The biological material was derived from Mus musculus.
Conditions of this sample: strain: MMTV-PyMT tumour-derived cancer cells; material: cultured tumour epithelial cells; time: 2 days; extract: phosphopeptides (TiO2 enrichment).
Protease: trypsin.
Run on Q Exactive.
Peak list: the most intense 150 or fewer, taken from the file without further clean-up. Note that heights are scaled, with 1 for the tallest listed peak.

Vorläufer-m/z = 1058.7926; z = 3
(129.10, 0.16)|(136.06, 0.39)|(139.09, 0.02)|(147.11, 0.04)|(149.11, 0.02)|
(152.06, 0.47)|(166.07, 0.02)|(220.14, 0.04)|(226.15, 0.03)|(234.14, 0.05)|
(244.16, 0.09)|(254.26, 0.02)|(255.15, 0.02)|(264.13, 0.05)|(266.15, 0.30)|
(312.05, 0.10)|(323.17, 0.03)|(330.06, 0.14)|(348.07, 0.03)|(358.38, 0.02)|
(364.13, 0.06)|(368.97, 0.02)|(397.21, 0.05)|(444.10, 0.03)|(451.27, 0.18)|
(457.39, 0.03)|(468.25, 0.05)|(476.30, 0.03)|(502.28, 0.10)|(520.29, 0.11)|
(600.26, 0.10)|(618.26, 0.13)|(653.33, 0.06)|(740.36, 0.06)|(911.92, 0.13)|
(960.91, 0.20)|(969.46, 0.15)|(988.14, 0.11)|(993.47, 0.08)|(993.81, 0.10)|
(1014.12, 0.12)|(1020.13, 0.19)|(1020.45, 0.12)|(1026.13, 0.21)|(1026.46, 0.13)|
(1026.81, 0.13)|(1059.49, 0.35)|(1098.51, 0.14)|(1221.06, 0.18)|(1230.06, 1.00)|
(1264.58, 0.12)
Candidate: S[+79.9663]PVGKS[+79.9663]PPATGSAYGSSQKEESAASGGAAYSK
P(correct): 55%
Other possibilities: S[+79.9663]PVGKSPPATGSAYGSS[+79.9663]QKEESAASGGAAYSK (prob. 10%); S[+79.9663]PVGKSPPATGSAYGS[+79.9663]SQKEESAASGGAAYSK (prob. 10%); S[+79.9663]PVGKSPPATGS[+79.9663]AYGSSQKEESAASGGAAYSK (prob. 5%); another sequence or form (prob. 20%)
The fragments leave the site open.
Protein: Thyroid hormone receptor-associated protein 3 (Thrap3, Q569Z6)
Peak annotations (best match): 147.11 is y1+; 234.14 is y2+; 397.21 is y3+; 468.25 is y4+; 653.33 is y7+; 740.36 is y8+; 969.46 is y11+; 1098.51 is y12+; 1230.06 is y26++; 364.13 is b3+; 129.10 is y1-H2O+; 1221.06 is y26-H2O++; 1264.58 is y27-H3PO4++; 266.15 is b3-H3PO4+; 323.17 is b4-H3PO4+; 451.27 is b5-H3PO4+; 618.26 is b6-H3PO4+; 1026.13 is p-H3PO4+++; 1026.46 is p-H3PO4+++ isotope